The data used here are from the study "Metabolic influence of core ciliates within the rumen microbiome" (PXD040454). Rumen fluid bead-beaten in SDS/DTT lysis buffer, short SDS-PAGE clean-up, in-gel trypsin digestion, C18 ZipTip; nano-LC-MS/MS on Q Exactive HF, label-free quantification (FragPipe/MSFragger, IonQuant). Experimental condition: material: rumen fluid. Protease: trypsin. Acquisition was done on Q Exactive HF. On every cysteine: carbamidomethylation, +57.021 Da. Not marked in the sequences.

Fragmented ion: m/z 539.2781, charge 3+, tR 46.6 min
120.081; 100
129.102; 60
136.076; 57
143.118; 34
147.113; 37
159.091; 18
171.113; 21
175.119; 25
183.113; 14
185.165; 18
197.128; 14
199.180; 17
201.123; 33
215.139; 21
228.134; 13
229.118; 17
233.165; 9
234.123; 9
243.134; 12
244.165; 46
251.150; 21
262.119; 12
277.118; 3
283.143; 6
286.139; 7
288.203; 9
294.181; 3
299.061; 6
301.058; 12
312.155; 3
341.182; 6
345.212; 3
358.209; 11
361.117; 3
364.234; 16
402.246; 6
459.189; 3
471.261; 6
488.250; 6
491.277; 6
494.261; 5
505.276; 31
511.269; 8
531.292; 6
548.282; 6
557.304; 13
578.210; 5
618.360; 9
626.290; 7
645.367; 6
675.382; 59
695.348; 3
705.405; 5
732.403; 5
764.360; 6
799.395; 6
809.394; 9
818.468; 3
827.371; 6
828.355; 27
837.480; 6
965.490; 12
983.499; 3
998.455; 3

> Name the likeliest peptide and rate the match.
1) IHLM[Oxidation]N[Deamidated]SDIGLFNPK 0.98

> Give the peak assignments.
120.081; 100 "imm F"
129.102; 60 "y1-H2O"
136.076; 57 "unassigned"
143.118; 34 "unassigned"
147.113; 37 "y1"
159.091; 18 "unassigned"
171.113; 21 "unassigned"
175.119; 25 "unassigned"
183.113; 14 "unassigned"
185.165; 18 "unassigned"
197.128; 14 "unassigned"
199.180; 17 "unassigned"
201.123; 33 "unassigned"
215.139; 21 "unassigned"
228.134; 13 "unassigned"
229.118; 17 "unassigned"
233.165; 9 "unassigned"
234.123; 9 "unassigned"
243.134; 12 "unassigned"
244.165; 46 "y2"
251.150; 21 "b2"
262.119; 12 "unassigned"
277.118; 3 "unassigned"
283.143; 6 "unassigned"
286.139; 7 "int DIG"
288.203; 9 "unassigned"
294.181; 3 "unassigned"
299.061; 6 "unassigned"
301.058; 12 "unassigned"
312.155; 3 "unassigned"
341.182; 6 "y3-NH3"
345.212; 3 "unassigned"
358.209; 11 "y3"
361.117; 3 "unassigned"
364.234; 16 "b3"
402.246; 6 "unassigned"
459.189; 3 "unassigned"
471.261; 6 "unassigned"
488.250; 6 "y4-NH3"
491.277; 6 "unassigned"
494.261; 5 "unassigned"
505.276; 31 "y4"
511.269; 8 "b4"
531.292; 6 "unassigned"
548.282; 6 "unassigned"
557.304; 13 "unassigned"
578.210; 5 "unassigned"
618.360; 9 "y5"
626.290; 7 "b5"
645.367; 6 "unassigned"
675.382; 59 "y6"
695.348; 3 "unassigned"
705.405; 5 "unassigned"
732.403; 5 "unassigned"
764.360; 6 "b7-CH4SO"
799.395; 6 "unassigned"
809.394; 9 "unassigned"
818.468; 3 "unassigned"
827.371; 6 "unassigned"
828.355; 27 "b7"
837.480; 6 "unassigned"
965.490; 12 "unassigned"
983.499; 3 "unassigned"
998.455; 3 "b9"